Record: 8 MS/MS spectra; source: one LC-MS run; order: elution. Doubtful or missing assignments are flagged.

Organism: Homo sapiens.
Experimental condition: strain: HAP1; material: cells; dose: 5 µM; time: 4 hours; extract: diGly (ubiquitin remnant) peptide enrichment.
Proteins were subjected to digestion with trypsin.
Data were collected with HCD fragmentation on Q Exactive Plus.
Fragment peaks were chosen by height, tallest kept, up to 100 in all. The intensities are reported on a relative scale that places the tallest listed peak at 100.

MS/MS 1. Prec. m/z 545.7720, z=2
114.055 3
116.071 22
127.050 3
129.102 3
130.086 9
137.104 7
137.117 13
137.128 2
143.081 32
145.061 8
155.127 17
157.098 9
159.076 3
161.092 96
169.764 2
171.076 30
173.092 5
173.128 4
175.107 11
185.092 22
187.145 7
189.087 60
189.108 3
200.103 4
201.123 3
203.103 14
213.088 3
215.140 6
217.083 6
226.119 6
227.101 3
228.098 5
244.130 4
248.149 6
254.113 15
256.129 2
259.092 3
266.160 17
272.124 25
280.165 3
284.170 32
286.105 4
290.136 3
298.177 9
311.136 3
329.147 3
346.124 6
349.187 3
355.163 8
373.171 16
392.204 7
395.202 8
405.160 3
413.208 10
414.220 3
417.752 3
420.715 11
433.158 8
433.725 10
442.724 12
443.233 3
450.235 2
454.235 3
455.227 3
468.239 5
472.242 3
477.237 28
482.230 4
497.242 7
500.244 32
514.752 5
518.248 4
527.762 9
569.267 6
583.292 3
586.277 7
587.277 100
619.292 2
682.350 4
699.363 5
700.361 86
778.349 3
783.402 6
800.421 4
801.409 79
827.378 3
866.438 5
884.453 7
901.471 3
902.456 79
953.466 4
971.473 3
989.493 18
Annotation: 137.117 y1-H2O, 155.127 y1, 161.092 a2, 171.076 b2-H2O, 173.128 internal LS-CO, 175.107 internal TT-CO, 185.092 internal TT-H2O, 187.145 internal TL-CO, 189.087 b2, 201.123 internal LS, 203.103 internal TT, 215.140 internal TL, 217.083 internal SE, 259.092 internal EE, 266.160 y2-H2O, 272.124 b3-H2O, 284.170 y2, 290.136 b3, 346.124 internal SEE, 373.171 b4-H2O, 392.204 y7-H2O++, 395.202 y3-H2O, 413.208 y3, 433.158 internal SSEE, 442.724 y8-H2O++, 482.230 y4-H2O, 500.244 y4, 569.267 y5-H2O, 587.277 y5, 682.350 y6-H2O, 700.361 y6, 783.402 y7-H2O, 801.409 y7, 884.453 y8-H2O, 902.456 y8, 971.473 y9-H2O, 989.493 y9
Call: TSTTLSSEEK[+8.0142]
P(correct): 0.99
Chemical formula: C37[13C]6H75N9[15N]2O21
Matched intensity: 72%
From protein: Histone-lysine N-methyltransferase NSD2 (NSD2, O96028)
Taxon: Homo sapiens
Measured neutral mass: 1089.529 Da

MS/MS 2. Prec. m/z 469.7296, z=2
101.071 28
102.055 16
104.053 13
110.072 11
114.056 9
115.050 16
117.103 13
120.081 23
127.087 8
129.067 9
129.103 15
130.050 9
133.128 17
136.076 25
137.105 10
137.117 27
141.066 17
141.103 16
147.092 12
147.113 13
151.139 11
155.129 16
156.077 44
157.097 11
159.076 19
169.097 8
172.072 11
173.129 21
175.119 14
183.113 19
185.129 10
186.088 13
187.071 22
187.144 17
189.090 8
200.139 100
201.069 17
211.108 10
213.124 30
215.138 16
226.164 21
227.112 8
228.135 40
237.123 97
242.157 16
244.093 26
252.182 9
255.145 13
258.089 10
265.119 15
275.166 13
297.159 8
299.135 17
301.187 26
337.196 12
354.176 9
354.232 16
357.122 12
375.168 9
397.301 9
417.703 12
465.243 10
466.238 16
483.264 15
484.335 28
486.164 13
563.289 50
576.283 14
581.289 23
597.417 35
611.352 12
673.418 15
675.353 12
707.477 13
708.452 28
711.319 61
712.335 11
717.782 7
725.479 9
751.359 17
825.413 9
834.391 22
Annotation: 101.071 imm Q, 102.055 imm E, 137.117 y1-H2O, 155.129 y1, 200.139 a2, 211.108 b2-NH3, 226.164 y2, 228.135 b2, 337.196 y3-H2O, 466.238 y4-NH3, 483.264 y4, 711.319 y5
Call: NIC[+125.0477]QEAK[+8.0142]
P(correct): 0.60
Measured neutral mass: 937.445 Da

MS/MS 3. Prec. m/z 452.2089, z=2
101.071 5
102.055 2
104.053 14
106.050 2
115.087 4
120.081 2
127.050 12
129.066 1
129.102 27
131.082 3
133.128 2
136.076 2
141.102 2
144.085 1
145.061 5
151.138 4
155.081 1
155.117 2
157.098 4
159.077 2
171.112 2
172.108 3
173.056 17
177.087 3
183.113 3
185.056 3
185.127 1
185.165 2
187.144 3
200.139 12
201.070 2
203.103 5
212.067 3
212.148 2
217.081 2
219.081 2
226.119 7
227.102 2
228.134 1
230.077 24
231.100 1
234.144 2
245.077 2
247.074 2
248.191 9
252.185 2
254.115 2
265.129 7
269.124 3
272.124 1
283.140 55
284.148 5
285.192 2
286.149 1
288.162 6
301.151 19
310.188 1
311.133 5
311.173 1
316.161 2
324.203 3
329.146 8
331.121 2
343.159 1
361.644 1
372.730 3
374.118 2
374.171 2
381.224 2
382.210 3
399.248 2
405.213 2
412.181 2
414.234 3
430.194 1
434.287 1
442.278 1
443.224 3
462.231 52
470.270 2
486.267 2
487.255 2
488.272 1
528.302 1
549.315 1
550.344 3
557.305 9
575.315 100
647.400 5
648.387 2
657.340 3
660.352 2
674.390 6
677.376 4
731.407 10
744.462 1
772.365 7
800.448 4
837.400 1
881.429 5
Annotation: 102.055 imm E, 104.053 imm M, 120.081 imm F, 133.128 y1-H2O, 151.138 y1, 219.081 a2, 247.074 b2, 252.185 y2, 528.302 y4, 657.340 y5, 772.365 y6
Call: MDEEFTK[+4.0251]
P(correct): 0.85
Chemical formula: C38H54[2H]4N8O15S
Matched intensity: 7%
Measured neutral mass: 902.403 Da

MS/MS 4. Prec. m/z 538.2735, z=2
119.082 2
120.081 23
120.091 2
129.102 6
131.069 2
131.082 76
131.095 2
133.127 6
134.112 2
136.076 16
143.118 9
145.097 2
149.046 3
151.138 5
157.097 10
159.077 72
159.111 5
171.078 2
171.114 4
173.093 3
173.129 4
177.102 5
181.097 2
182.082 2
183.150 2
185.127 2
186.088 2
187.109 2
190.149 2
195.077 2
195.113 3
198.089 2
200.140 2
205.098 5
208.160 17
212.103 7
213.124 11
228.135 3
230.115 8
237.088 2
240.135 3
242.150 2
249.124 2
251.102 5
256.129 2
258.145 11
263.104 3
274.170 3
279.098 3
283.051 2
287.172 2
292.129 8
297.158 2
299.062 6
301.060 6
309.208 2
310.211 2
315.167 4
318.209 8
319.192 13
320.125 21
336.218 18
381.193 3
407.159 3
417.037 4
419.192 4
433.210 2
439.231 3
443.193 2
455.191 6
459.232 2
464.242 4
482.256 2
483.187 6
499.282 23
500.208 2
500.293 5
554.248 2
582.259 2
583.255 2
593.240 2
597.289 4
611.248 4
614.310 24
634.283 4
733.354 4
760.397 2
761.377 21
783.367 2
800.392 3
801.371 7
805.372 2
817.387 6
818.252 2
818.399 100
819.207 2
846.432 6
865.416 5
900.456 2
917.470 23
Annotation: 120.081 imm F, 129.102 internal VG-CO, 131.082 a2, 133.127 y1-H2O, 134.112 y1-NH3, 136.076 imm Y, 143.118 internal AV-CO, 151.138 y1, 157.097 internal VG, 159.077 b2, 171.114 internal AV, 177.102 internal GF-CO, 186.088 internal QG, 190.149 y2-H2O, 205.098 internal GF, 208.160 y2, 228.135 internal AVG, 240.135 b3-H2O, 251.102 internal DY-CO, 258.145 b3, 263.104 internal FD, 279.098 internal DY, 287.172 a4, 292.129 internal YQ, 297.158 b4-H2O, 315.167 b4, 318.209 y3-H2O, 319.192 y3-NH3, 320.125 internal GFD, 336.218 y3, 381.193 y6++, 407.159 internal DYQ, 419.192 internal VGFD, 459.232 y8++, 482.256 y4-NH3, 483.187 internal GFDY, 499.282 y4, 597.289 y5-NH3, 614.310 y5, 761.377 y6, 800.392 y7-H2O, 801.371 y7-NH3, 818.399 y7, 917.470 y8
Call: SAVGFDYQGK[+4.0251]
P(correct): 0.99
Chemical formula: C48H66[2H]4N12O16
Matched intensity: 77%
From protein: Src substrate cortactin (CTTN, Q14247)
Taxon: Homo sapiens
Measured neutral mass: 1074.532 Da

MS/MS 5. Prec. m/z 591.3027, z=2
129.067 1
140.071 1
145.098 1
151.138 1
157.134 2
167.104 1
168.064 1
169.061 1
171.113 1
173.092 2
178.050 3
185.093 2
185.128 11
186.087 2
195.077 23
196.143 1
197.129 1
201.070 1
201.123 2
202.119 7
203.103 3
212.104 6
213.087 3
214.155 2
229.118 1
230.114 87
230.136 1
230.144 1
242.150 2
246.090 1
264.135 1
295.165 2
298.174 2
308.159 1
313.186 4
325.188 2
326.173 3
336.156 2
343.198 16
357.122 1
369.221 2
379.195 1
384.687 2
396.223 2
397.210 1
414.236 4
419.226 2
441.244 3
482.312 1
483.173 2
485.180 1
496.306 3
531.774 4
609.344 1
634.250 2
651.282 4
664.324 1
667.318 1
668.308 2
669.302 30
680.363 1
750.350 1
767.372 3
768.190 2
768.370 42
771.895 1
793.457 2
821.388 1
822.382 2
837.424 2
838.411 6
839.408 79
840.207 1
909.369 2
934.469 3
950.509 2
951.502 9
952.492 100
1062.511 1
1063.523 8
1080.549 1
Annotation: 171.113 internal AV, 185.128 y1, 202.119 a2, 212.104 b2-H2O, 213.087 b2-NH3, 214.155 internal QL-CO, 230.114 b2, 242.150 internal QL, 313.186 y2, 325.188 b3-H2O, 326.173 b3-NH3, 343.198 b3, 357.122 internal C[+125.0477]Q, 384.687 y5++, 396.223 b4-H2O, 397.210 b4-NH3, 414.236 b4, 441.244 y3, 485.180 internal C[+125.0477]QQ, 669.302 y4, 768.370 y5, 822.382 y6-NH3, 839.408 y6, 952.492 y7, 1063.523 y8-NH3, 1080.549 y8
Call: TQLAVC[+125.0477]QQR[+10.0083]
P(correct): 0.90
From protein: Peptidyl-prolyl cis-trans isomerase FKBP4 (FKBP4, Q02790)
Taxon: Homo sapiens
Measured neutral mass: 1180.591 Da

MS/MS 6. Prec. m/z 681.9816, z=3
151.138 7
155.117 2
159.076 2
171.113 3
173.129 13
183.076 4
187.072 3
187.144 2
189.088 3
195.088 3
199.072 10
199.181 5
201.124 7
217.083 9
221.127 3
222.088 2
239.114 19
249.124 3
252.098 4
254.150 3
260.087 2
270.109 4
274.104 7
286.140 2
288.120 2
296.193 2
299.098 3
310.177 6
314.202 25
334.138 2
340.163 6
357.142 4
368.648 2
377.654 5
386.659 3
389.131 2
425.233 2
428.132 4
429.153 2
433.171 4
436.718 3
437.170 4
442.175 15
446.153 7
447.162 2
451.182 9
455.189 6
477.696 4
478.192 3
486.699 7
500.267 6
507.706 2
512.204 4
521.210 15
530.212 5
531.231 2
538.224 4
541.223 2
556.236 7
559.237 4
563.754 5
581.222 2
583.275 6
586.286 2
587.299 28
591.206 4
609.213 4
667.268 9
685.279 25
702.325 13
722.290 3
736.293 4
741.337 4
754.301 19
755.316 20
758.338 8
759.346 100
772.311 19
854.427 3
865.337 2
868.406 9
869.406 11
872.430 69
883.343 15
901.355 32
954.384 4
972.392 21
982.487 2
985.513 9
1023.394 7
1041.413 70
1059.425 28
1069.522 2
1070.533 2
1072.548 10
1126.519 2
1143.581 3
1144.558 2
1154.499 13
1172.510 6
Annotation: 151.138 y1, 159.076 internal AS, 171.113 internal LG, 173.129 internal SI-CO, 187.072 internal GE, 189.088 internal TD-CO, 199.072 internal TD-H2O, 201.124 internal SI, 217.083 internal TD, 239.114 b2, 260.087 internal GDS, 270.109 internal SEA-H2O, 274.104 internal SGE, 286.140 internal LGD, 288.120 internal SEA, 296.193 y2-H2O, 314.202 y2, 334.138 b6-H2O++, 340.163 b3, 377.654 b7-H2O++, 386.659 b7++, 389.131 internal DSGE, 425.233 y3-H2O, 436.718 y8++, 437.170 internal SGEY, 442.175 b8-H2O++, 451.182 b8++, 455.189 b4, 477.696 b9-H2O++, 486.699 b9++, 500.267 y4, 521.210 b10-H2O++, 530.212 b10++, 538.224 b5-H2O, 556.236 b5, 587.299 y5, 667.268 b6-H2O, 685.279 b6, 702.325 y6, 741.337 y7-H2O, 754.301 b7-H2O, 759.346 y7, 772.311 b7, 854.427 y8-H2O, 872.430 y8, 883.343 b8-H2O, 901.355 b8, 954.384 b9-H2O, 972.392 b9, 985.513 y9, 1041.413 b10-H2O, 1059.425 b10, 1072.548 y10, 1143.581 y11, 1154.499 b11-H2O, 1172.510 b11
Call: THTDTESEASILGDSGEYK[+4.0251]
P(correct): 0.99
Chemical formula: C84H126[2H]4N22O37
Matched intensity: 80%
From protein: Peptidyl-tRNA hydrolase 2, mitochondrial (PTRH2, Q9Y3E5)
Taxon: Homo sapiens
Measured neutral mass: 2042.923 Da

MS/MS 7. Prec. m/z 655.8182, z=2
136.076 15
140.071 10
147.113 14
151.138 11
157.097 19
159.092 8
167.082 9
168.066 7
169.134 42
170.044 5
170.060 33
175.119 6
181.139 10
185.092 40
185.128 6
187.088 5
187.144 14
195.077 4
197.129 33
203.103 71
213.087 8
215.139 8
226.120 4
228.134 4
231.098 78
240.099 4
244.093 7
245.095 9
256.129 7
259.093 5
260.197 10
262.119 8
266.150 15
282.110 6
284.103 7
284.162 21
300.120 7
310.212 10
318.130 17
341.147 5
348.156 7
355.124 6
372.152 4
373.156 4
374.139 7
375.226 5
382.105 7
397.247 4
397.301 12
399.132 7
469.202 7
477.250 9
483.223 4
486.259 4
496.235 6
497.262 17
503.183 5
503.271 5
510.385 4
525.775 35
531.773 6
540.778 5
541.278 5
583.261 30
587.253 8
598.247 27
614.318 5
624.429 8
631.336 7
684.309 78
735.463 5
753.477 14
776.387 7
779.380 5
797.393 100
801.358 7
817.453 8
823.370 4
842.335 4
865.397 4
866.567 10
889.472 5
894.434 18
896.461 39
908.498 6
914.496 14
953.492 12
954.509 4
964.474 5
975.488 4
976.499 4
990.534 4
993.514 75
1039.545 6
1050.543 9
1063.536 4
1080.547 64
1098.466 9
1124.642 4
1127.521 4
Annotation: 157.097 internal SP-CO, 167.082 internal SP-H2O, 169.134 internal PV-CO, 181.139 y1, 185.092 internal SP, 187.144 internal LT-CO, 197.129 internal PV, 203.103 a2, 213.087 b2-H2O, 215.139 internal LT, 231.098 b2, 266.150 internal SPV-H2O, 284.162 internal SPV, 300.120 b3-H2O, 310.212 internal PVL, 318.130 b3, 397.247 internal SPVL, 497.262 y8++, 531.773 y9-H2O++, 540.778 y9++, 541.278 y9++ isotope, 583.261 y4, 684.309 y5, 779.380 y6-H2O, 797.393 y6, 896.461 y7, 993.514 y8, 1080.547 y9
Call: TESPVLTSSC[+125.0477]R[+6.0201]
P(correct): 0.90
From protein: Protein unc-45 homolog A (UNC45A, Q9H3U1)
Taxon: Homo sapiens
Measured neutral mass: 1309.622 Da

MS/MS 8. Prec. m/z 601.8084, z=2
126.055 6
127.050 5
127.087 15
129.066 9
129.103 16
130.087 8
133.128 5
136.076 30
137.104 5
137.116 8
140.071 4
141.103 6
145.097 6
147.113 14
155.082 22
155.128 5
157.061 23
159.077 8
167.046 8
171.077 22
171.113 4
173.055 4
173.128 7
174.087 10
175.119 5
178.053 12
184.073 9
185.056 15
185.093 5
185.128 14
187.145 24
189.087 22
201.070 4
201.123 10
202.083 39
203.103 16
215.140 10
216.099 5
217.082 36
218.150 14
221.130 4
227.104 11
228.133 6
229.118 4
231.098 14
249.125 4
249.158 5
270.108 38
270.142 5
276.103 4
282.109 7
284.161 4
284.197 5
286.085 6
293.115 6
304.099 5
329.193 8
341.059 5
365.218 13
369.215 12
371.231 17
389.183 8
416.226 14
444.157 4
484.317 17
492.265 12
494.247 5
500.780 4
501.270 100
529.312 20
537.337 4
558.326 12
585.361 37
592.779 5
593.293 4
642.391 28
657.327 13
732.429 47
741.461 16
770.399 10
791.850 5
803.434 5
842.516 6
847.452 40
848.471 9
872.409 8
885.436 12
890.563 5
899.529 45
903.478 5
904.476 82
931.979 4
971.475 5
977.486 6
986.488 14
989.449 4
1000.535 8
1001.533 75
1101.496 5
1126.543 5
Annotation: 174.087 a2, 184.073 b2-H2O, 185.056 b2-NH3, 185.128 y1, 202.083 b2, 270.108 internal PGD, 282.109 b3-NH3, 284.197 y2, 371.231 y3, 484.317 y4, 492.265 y9-H2O++, 501.270 y9++, 585.361 y5, 593.293 precursor-NH3++, 732.429 y6, 847.452 y7, 904.476 y8, 1001.533 y9
Call: SNPGDFTLSVR[+10.0083]
P(correct): 0.99
Chemical formula: C45[13C]6H81N11[15N]4O18
Matched intensity: 41%
From protein: Tyrosine-protein phosphatase non-receptor type 11 (PTPN11, Q06124)
Taxon: Homo sapiens
Measured neutral mass: 1201.602 Da